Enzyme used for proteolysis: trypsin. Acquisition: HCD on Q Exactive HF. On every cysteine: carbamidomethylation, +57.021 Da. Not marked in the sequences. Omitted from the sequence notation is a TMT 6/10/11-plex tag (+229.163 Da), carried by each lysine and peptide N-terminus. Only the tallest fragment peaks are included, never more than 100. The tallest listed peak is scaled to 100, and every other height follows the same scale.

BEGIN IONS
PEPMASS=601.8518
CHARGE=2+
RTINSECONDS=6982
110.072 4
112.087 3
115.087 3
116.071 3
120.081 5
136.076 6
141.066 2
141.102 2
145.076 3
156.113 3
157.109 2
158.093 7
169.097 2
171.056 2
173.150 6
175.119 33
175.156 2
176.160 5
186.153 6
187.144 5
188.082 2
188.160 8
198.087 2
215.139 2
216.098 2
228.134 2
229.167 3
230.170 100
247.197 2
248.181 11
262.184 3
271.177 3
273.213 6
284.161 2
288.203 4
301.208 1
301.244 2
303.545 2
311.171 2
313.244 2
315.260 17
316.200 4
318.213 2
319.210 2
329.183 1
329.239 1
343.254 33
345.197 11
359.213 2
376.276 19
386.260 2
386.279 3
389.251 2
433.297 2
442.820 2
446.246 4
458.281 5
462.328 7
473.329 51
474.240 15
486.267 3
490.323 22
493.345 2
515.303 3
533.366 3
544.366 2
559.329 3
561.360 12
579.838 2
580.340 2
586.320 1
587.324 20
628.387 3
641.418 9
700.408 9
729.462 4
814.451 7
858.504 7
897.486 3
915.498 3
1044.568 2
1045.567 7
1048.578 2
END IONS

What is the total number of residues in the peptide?
Length: 8 residues.

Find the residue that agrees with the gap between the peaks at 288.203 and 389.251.
Here the gap is 101.048, a match for threonine (T) with its residue mass of 101.048.

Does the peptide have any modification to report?
None to report.

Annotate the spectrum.
imm. R-NH3 112.087, y1-H2O 157.109, y1-NH3 158.093, y1 175.119, cleaved tag 230.170, y2-NH3 271.177, y2 288.203, internal LNT-H2O 311.171, internal LNT 329.183, b1 345.197, y3 389.251, a2 446.246, b2 474.240, y4-NH3 486.267, a3 559.329, b3 587.324, b4 700.408, y6 729.462, b5 814.451, y7 858.504, b6-H2O 897.486, b6 915.498

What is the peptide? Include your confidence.
DELLNTIR
Confidence: secure

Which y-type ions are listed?
y1, y2, y3, y6 and y7.

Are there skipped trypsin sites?
There are none.